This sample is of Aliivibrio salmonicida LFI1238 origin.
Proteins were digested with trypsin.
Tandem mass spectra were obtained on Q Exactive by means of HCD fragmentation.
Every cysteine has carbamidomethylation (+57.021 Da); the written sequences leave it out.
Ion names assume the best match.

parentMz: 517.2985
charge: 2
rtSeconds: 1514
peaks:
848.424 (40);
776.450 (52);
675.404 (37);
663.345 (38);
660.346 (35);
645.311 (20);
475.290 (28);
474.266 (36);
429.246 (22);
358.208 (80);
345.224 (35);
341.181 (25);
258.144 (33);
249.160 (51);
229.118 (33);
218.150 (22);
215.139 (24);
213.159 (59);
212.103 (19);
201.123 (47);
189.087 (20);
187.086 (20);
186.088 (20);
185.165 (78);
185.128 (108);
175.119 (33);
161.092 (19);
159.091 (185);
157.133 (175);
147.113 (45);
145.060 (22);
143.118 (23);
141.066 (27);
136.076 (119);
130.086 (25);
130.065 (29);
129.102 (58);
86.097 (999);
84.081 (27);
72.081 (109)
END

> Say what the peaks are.
- 147.113: y(1)
- 475.290: y(4)
- 675.404: y(6)
- 776.450: y(7)
- 145.060: b(2)
- 258.144: b(3)
- 129.102: y(1)-18
- 130.086: y(1)-17
- 341.181: b(4)-18
- 161.092: internal-TS-28
- 189.087: internal-TS
- 201.123: internal-SL
- 215.139: internal-IT
- 84.081: immonium K-17
- 86.097: immonium L/I

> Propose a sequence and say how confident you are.
SGITSLSQLK
Confidence: 99%
Also possible: none
Likely co-fragmented peptide: LASTWEGIR [z=2] - y(1) 175.119, b(2) 185.128, y(3) 345.224, y(4) 474.266, y(5) 660.346, y(7) 848.424